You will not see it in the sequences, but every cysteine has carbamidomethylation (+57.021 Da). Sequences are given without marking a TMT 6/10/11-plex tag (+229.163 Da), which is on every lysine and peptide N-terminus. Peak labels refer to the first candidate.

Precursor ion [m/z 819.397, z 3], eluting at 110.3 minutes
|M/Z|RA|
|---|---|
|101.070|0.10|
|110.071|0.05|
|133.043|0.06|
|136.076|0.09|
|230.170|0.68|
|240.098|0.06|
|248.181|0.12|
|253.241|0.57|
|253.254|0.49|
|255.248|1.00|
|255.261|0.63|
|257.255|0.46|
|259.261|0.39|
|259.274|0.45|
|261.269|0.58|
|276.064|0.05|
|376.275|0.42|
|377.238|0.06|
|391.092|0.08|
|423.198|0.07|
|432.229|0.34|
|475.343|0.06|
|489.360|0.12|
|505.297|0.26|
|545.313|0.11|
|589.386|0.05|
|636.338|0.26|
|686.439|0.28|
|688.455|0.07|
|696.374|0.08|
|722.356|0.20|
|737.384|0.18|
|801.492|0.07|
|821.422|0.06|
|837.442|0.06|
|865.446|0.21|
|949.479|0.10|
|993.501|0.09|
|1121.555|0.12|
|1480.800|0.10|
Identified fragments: 376.275 y1, 475.343 y2, 589.386 y3, 686.439 y4, 377.238 b1, 505.297 b2, 636.338 b3, 737.384 b4, 865.446 b5, 993.501 b6, 1121.555 b7, 837.442 a5, 391.092 int CDD, 101.070 Q immonium, 133.043 C(cam) immonium, 230.170 cleaved tag
Proposed peptide: FQMTQQQVCDDCPNVK
ID confidence: 0.99
Mods: only the fixed ones
Molecular formula: C97[13C]8H168N26[15N]2O33S3
Calculated mass: 2455.1700 Da
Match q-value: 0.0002
Species: Mytilus galloprovincialis

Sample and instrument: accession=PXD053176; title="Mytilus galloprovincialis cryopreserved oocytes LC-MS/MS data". The sample under study is from Mytilus galloprovincialis. Sample details: material: oocytes; multiplexed conditions: seawater control, DMSO 1.5 M, ethylene glycol 1.5 M, each cryoprotectant with flash freezing or monitored slow freezing; fraction: 5. The proteins had been digested by trypsin. For these measurements the instrument was LTQ Orbitrap Elite.